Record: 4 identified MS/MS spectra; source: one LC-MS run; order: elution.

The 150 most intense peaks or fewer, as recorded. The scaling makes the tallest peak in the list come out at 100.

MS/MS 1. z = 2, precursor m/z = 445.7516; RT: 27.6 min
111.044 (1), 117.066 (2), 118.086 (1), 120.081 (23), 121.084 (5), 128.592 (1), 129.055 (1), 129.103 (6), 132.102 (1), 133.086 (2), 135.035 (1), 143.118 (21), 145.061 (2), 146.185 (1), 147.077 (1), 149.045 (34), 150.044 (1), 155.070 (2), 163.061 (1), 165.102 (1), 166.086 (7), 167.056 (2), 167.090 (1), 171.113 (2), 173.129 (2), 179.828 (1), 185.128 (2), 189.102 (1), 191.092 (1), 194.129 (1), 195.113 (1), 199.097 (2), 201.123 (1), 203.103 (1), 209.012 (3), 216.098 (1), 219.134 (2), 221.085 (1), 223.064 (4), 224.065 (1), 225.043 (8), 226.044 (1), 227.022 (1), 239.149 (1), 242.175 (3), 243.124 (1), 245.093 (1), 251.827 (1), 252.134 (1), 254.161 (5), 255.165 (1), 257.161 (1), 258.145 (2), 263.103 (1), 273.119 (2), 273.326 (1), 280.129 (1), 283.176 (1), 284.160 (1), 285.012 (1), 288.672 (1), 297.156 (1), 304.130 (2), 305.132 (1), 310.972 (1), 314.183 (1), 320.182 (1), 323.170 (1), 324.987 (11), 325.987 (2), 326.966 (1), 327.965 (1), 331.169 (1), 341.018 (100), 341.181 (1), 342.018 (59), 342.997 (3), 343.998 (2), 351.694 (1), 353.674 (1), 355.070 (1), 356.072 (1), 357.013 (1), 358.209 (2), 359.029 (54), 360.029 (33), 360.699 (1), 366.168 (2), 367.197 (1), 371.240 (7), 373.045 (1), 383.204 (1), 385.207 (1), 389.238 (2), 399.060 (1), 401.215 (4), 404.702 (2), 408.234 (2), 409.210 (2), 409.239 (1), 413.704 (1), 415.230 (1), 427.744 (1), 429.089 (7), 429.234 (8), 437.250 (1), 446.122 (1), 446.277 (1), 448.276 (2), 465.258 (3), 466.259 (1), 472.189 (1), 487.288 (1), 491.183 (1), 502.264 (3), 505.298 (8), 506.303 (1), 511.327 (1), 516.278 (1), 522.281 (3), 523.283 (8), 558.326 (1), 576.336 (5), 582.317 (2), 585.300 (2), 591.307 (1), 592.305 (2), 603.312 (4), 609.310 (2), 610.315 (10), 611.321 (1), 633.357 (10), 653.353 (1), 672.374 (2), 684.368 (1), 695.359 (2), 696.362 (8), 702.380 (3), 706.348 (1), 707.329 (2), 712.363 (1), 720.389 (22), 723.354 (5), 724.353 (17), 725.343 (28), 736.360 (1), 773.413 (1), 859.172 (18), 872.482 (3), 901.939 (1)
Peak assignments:
- y1 +V, 118.086
- y2 +T, 219.134
- y3 +T, 320.182
- y4 +K, 448.276
- y5 +G, 505.298
- y6 +A, 576.336
- y6++, 288.672
- y7 +G, 633.357
- y8 +S, 720.389
- y8++, 360.699
- b2 +GL, 171.113
- b3 +S, 258.145
- b8, 672.374
- b9 +T, 773.413
- y2-H2O, 201.123
- y5-H2O, 487.288
- y6-H2O, 558.326
- y8-H2O, 702.380
- y8-H2O++, 351.694
- y9-H2O++, 408.234
- b4-H2O, 297.156
- a2, 143.118
- y5 iso1, 506.303
Proposed peptides:
1) GLSGAGKTTV	confident, 99%
Chemical formula: C37H67N11O14
Theoretical neutral mass: 889.4869 Da
Species: Homo sapiens
Residues whose order the peaks leave open: G1-L2
Further peaks fit a co-eluting peptide: RPPGGGSNF, charge 2, m/z 444.72; its peaks: y1 166.086, b2 254.161, y2 280.129, b5 465.258, b6 522.281, b7 609.310, b8 723.354

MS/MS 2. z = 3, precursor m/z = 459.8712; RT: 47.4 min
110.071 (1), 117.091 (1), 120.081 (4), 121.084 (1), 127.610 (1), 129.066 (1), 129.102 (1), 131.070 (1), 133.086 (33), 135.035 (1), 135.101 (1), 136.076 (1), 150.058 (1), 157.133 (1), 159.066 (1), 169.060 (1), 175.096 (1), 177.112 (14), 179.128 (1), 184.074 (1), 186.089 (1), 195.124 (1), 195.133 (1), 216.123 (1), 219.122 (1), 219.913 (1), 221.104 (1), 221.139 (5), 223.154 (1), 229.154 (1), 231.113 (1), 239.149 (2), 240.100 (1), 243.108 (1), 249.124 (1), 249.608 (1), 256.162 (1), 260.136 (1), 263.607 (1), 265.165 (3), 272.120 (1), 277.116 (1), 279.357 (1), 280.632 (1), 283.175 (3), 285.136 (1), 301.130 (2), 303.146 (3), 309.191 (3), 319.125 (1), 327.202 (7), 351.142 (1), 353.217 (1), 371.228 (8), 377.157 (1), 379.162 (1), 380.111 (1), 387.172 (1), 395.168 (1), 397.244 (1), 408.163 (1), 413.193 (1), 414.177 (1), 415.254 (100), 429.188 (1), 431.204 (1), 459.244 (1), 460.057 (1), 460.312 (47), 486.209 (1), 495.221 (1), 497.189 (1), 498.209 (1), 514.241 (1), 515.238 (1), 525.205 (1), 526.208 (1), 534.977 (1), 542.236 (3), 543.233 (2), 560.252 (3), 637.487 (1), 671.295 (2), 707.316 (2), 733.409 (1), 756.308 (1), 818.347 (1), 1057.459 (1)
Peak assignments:
- y2 +HF, 303.146
- y3 +Q, 431.204
- y4 +E, 560.252
- y5 +F, 707.316
- b2 +YH, 301.130
- b3 +Q, 429.188
- b4 +G, 486.209
- b5 +G, 543.233
- b5++, 272.120
- b6 +Q, 671.295
- y2-H2O, 285.136
- y3-H2O, 413.193
- y3-NH3, 414.177
- y4-H2O, 542.236
- b5-NH3++, 263.607
- b9-H2O, 1057.459
- a5, 515.238
- imm(H), 110.071
- imm(F), 120.081
- imm(Y), 136.076
- imm(F) iso1, 121.084
Proposed peptides:
1) YHQGGQFEQHF	probable, 90%
Chemical formula: C63H80N18O18
Theoretical neutral mass: 1376.5898 Da
Species: Homo sapiens
Residues whose order the peaks leave open: Y1-H2, H10-F11

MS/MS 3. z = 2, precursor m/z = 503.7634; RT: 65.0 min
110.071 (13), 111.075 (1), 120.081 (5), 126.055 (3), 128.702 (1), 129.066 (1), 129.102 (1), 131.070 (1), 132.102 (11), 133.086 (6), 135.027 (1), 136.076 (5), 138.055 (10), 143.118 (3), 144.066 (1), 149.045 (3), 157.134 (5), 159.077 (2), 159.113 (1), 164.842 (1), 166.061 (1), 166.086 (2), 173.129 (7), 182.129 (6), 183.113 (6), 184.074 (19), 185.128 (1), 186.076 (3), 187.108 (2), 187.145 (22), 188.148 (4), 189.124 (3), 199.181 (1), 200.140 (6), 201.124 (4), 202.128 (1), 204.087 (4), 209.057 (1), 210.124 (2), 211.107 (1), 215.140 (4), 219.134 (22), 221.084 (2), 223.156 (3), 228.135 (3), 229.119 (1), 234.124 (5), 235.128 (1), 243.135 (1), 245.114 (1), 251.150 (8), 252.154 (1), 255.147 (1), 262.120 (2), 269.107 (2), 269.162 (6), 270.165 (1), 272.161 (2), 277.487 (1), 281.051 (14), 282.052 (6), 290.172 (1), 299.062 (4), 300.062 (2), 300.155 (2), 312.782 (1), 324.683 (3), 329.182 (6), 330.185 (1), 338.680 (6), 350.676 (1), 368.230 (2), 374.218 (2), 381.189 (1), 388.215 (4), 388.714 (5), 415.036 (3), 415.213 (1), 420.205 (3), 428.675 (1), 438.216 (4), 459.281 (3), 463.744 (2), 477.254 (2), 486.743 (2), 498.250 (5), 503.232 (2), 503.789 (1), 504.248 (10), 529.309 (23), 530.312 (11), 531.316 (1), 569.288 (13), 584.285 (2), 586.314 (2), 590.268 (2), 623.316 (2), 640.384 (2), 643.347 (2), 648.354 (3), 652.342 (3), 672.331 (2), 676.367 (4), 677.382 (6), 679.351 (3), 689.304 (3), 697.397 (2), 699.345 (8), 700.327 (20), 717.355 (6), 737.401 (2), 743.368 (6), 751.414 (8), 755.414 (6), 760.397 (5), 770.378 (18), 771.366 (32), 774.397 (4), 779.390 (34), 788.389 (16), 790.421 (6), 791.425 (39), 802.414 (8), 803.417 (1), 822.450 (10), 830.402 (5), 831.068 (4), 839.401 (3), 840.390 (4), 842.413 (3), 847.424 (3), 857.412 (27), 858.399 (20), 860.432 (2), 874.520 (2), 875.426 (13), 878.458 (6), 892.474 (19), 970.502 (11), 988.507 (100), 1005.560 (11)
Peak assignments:
- y1 +L, 132.102
- y2 +S, 219.134
- y3 +A, 290.172
- y6 +RAM, 648.354
- y6++, 324.683
- y7 +M, 779.390
- y8 +V, 878.458
- b2 +QV, 228.135
- b5 +MRA, 586.314
- b6 +M, 717.355
- b7 +A, 788.389
- b8 +S, 875.426
- b8++, 438.216
- y2-H2O, 201.124
- y3-H2O, 272.161
- b2-H2O, 210.124
- b2-NH3, 211.107
- b4-NH3, 498.250
- b5-NH3, 569.288
- b6-H2O, 699.345
- b6-NH3, 700.327
- b7-H2O, 770.378
- b7-NH3, 771.366
- b8-H2O, 857.412
- b8-NH3, 858.399
- a2, 200.140
- a7, 760.397
- a8, 847.424
- y2-H2O iso1, 202.128
Proposed peptides:
1) QVMRAMASL	confident, 99%
Chemical formula: C41H75N13O12S2
Theoretical neutral mass: 1005.5100 Da
Species: Homo sapiens
Residues whose order the peaks leave open: R4-A5

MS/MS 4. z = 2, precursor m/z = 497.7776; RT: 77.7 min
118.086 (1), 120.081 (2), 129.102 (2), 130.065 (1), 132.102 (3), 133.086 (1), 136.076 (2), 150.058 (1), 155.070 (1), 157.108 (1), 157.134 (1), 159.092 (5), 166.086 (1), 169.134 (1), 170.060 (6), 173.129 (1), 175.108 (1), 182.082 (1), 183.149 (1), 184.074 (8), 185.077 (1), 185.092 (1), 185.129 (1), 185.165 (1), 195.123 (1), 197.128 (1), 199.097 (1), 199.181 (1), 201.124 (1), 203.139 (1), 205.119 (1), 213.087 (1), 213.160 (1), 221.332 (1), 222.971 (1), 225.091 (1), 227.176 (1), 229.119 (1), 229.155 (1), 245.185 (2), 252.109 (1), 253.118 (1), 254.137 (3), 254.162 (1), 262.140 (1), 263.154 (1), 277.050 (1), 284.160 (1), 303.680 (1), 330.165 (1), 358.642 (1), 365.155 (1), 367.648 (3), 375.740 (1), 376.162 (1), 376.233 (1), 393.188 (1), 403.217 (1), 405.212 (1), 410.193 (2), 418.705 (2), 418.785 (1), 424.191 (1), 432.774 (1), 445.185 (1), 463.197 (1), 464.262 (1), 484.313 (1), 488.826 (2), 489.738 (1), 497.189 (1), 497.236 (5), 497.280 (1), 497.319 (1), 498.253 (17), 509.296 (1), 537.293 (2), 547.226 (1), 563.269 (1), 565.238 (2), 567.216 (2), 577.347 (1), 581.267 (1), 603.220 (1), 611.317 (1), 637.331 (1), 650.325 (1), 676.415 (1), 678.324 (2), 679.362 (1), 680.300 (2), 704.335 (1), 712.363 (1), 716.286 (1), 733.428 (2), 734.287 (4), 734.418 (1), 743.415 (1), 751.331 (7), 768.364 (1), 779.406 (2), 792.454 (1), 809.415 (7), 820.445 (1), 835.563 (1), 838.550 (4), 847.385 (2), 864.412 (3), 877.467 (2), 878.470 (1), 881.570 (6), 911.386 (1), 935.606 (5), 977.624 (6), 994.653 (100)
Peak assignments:
- y1 +V, 118.086
- y2 +G, 175.108
- y3 +S, 262.140
- b2 +RP, 254.162
- b4 +PW, 537.293
- b6 +PV, 733.428
- b7 +S, 820.445
- b8 +G, 877.467
- a4, 509.296
- a7, 792.454
- imm(W), 159.092
- b8 iso1, 878.470
Proposed peptides:
1) RPPWPVSGV	probable, 90%
Chemical formula: C47H71N13O11
Theoretical neutral mass: 993.5396 Da
Species: Homo sapiens
Residues whose order the peaks leave open: R1-P2, P3-W4, P5-V6

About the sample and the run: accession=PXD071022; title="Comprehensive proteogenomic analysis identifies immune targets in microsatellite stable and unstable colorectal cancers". The sample analysed here came from Homo sapiens. Conditions of this sample: material: primary tumor tissue (colon); clinical group: colorectal adenocarcinoma; extract: HLA class I peptides (W6/32 immunoprecipitation). The spectra come from peptides that were not subjected to protease digestion. Instrument used: Orbitrap Ascend.